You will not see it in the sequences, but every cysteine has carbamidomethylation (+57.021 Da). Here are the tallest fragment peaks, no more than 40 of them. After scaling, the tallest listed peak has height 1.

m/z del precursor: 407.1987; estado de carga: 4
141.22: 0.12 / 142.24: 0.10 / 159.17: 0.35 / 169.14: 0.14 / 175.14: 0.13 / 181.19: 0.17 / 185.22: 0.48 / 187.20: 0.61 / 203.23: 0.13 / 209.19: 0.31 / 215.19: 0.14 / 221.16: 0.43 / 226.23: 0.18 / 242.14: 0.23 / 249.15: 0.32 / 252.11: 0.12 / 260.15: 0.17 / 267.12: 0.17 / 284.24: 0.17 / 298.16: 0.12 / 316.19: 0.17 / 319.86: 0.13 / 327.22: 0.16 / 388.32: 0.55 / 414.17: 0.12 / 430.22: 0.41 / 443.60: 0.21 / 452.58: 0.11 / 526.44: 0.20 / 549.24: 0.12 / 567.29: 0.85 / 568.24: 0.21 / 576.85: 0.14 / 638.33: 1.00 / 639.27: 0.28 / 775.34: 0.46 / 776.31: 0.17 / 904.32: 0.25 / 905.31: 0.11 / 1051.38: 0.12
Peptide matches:
- TGTITTFEHAHNMR(+10.01) 99%
Modifications: a heavy SILAC label on R14
Monoisotopic mass: 1624.7655 Da
From protein: Elongation factor 2 (EEF2, P13639)
Residues: 482-495
Order not fixed by the main ion series: T1-G2
Fragment ions:
159.17: b2
185.22: y1
187.20: b4^2
242.14: b3-H2O
260.15: b3
284.24: y4^2
298.16: y2-H2O
316.19: y2
319.86: y5^2
388.32: y6^2
430.22: y3
452.58: y7^2
526.44: y8^2
549.24: y4-H2O
567.29: y4
568.24: y4 M+1
576.85: y9^2
638.33: y5
639.27: y5 M+1
775.34: y6
776.31: y6 M+1
904.32: y7
905.31: y7 M+1
1051.38: y8

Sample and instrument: Organism(s): Homo sapiens. Measured on Orbitrap Fusion. The fragment scans are low resolution (about ±0.5 m/z).